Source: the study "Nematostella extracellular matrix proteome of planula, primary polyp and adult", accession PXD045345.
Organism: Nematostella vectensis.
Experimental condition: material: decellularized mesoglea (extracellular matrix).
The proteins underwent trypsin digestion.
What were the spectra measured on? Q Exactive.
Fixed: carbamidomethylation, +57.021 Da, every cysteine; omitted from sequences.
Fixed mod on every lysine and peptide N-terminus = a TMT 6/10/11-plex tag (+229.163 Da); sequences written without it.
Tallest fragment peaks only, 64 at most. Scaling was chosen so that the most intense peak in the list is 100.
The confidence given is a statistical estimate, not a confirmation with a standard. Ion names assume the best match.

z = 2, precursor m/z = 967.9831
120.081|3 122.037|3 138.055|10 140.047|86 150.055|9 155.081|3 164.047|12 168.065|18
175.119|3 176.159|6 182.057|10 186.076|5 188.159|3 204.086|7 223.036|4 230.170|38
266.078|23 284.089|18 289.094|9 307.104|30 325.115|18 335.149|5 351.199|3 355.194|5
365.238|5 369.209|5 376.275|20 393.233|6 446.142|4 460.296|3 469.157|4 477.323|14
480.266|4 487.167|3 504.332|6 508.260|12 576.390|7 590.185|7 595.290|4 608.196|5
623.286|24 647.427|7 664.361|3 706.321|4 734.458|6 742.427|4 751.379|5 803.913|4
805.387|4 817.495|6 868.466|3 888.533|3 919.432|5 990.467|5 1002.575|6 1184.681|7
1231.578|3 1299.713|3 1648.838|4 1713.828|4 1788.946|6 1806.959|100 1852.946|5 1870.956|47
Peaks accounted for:
376.275  y1 +K
477.323  y2 +T
576.390  y3 +V
647.427  y4 +A
734.458  y5 +S
393.233  b1 +Y
508.260  b2 +D
623.286  b3 +D
460.296  y2-NH3
817.495  y6-CH4SO
888.533  y7-CH4SO
1002.575  y8-CH4SO
706.321  b4-CH4SO
805.387  b5-CH4SO
919.432  b6-CH4SO
990.467  b7-CH4SO
365.238  a1
480.266  a2
595.290  a3
230.170  tag ion
Hits:
1. YDDM(+15.99)VNAM(+15.99)SAVTK | near certain
PTMs: oxidation on M4 and oxidation on M8 | Chemical formula: C76[13C]8H137N17[15N]2O28S2 | Intensity explained: 26% | Bonds covered: 8 of 12 | Species: Nematostella vectensis | Measured neutral mass: 1933.952 Da